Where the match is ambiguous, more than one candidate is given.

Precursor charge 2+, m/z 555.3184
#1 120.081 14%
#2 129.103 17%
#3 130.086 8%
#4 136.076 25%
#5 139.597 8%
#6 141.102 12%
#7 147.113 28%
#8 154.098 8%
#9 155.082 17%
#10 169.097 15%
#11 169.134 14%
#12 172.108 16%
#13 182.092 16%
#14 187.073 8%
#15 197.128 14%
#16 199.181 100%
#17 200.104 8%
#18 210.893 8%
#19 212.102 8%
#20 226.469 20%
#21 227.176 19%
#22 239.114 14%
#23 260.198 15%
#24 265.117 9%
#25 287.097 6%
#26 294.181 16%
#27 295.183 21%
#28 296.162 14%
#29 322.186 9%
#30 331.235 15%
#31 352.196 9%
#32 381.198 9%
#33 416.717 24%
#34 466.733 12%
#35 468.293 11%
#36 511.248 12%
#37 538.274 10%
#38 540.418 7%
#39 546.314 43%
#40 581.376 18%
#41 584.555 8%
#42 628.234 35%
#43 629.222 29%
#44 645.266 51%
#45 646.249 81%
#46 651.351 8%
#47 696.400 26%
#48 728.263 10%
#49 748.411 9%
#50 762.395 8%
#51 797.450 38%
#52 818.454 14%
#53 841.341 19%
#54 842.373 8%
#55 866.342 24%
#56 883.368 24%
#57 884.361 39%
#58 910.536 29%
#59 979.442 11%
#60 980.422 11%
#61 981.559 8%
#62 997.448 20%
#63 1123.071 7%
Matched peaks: [(147.113, "y1 +K"), (260.198, "y2 +L"), (331.235, "y3 +A"), (468.293, "y4 +H"), (581.376, "y5 +I"), (696.400, "y6 +D"), (797.450, "y7 +T"), (910.536, "y8 +L"), (981.559, "y9 +A"), (200.104, "b2 +QA"), (129.103, "y1-H2O"), (130.086, "y1-NH3"), (182.092, "b2-H2O"), (296.162, "b3-NH3"), (511.248, "b5-H2O"), (381.198, "b7-H2O++"), (416.717, "b8-H2O++"), (172.108, "a2"), (546.314, "prec-H2O++"), (322.186, "internal IHA")]
Likeliest peptide: QALTDIHALK
How sure: confident
PTMs: none; Chemical formula: C49H84N14O15; Error: -1.6 ppm; Matched intensity: 31%; Backbone bonds with an ion: 9 of 9; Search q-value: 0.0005

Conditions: Experimental condition: organism: Mycobacterium smegmatis; material: cell lysate immunoprecipitate; treatment: anti-FLAG pull-down; time: 12 h growth. The proteins underwent trypsin digestion. Spectra from orbitrap, fragmentation method HCD.